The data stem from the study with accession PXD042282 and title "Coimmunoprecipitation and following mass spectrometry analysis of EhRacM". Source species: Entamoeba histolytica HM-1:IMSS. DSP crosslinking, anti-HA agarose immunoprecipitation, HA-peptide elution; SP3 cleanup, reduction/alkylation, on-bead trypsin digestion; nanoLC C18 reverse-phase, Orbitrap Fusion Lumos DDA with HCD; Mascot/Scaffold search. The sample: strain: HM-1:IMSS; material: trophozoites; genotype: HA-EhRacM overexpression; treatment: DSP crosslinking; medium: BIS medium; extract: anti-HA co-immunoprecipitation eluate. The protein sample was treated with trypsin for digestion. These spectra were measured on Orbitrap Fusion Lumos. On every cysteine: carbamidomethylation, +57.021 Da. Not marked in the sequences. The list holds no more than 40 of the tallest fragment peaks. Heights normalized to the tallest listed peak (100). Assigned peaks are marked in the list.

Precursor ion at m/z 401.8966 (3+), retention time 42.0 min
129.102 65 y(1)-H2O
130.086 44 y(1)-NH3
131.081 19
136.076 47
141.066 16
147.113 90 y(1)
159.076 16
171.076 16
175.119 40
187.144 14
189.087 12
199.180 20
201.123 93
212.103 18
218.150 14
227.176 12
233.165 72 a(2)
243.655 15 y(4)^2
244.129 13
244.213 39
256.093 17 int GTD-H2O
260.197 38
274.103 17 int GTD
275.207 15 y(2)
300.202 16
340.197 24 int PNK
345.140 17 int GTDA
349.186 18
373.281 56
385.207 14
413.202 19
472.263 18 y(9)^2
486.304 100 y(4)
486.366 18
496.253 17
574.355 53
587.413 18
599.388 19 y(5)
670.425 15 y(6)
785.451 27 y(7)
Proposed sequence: FIGTDALPNKK (prob. 99%)
PTMs: none
Formula: C55H90N14O16
Precursor mass error: +1.7 ppm
Backbone bonds with an ion: 7 of 10
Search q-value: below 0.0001
Protein match: Uncharacterized protein (EHI_178470, C4LUR3)
Stretches of unproven order: F1-I2, G3-T4, P8-N9